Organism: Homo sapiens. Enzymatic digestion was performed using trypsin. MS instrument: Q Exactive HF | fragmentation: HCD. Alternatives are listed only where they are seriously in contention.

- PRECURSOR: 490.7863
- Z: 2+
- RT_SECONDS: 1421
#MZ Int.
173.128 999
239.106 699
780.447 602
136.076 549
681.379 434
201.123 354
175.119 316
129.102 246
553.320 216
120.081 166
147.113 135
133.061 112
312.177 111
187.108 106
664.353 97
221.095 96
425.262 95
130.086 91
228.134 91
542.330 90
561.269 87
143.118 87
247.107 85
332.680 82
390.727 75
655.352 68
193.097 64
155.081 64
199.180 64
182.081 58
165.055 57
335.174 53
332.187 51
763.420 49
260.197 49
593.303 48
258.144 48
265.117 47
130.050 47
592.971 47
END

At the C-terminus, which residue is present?
Arginine (R)

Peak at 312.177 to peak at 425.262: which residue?
The spacing of 113.085 matches leucine or isoleucine (L/I), whose residue mass is 113.084.

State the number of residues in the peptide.
Number of residues: 8.

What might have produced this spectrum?
SIVQQLHR (prob. 99%)

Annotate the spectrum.
173.128 (a2) | 175.119 (y1) | 201.123 (b2) | 228.134 (internal-VQ) | 312.177 (y2) | 332.680 (y5-NH3(2+)) | 390.727 (y6(2+)) | 425.262 (y3) | 553.320 (y4) | 664.353 (y5-NH3) | 681.379 (y5) | 763.420 (y6-NH3) | 780.447 (y6)

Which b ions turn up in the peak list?
b2.

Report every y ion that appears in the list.
y1, y2, y3, y4, y5 and y6.